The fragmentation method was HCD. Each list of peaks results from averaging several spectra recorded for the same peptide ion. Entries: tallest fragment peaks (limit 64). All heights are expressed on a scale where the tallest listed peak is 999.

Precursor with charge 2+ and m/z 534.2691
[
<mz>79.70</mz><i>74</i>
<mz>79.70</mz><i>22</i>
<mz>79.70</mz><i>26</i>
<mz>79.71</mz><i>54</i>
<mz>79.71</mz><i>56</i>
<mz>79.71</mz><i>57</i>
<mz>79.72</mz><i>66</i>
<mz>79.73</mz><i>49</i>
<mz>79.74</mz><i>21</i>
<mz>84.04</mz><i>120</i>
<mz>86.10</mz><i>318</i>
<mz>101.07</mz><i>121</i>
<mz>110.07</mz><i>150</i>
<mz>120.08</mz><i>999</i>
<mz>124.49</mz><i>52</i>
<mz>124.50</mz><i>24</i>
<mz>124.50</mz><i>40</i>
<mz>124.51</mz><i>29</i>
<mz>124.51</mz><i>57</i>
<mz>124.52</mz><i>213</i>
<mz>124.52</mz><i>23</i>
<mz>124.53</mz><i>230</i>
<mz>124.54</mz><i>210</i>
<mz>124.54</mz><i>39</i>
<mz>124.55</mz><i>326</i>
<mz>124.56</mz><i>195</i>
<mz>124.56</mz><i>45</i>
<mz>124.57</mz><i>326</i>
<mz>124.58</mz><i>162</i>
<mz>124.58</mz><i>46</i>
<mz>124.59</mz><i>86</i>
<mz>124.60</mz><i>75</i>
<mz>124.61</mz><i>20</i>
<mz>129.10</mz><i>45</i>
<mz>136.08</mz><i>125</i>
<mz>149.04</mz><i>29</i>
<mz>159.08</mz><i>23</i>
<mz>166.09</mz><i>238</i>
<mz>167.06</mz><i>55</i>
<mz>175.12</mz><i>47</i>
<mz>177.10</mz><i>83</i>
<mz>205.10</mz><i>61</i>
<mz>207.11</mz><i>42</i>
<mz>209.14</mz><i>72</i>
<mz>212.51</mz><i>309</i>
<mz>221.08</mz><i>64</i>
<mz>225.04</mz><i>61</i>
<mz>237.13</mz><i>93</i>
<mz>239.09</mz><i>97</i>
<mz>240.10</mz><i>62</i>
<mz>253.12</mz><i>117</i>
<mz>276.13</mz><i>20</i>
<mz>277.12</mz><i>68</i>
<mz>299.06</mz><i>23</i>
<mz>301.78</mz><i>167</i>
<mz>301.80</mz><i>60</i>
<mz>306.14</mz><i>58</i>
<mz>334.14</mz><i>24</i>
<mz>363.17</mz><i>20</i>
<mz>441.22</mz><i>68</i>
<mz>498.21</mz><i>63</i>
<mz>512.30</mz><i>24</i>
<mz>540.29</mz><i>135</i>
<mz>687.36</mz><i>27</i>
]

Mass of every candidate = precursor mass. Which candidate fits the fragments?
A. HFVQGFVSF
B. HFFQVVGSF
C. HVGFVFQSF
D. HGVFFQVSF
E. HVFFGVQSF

Final answer: C, HVGFVFQSF.

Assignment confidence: 0.99
Interpreted peaks: 120.08 -> F immonium | 166.09 -> y1 | 110.07 -> H immonium | 540.29 -> b5 | 101.07 -> Q immonium | 84.04 -> Q-NH3 immonium | 253.12 -> y2 | 237.13 -> b2 | 209.14 -> a2 | 441.22 -> b4 | 687.36 -> b6 | 512.30 -> a5 | 363.17 -> y3-H2O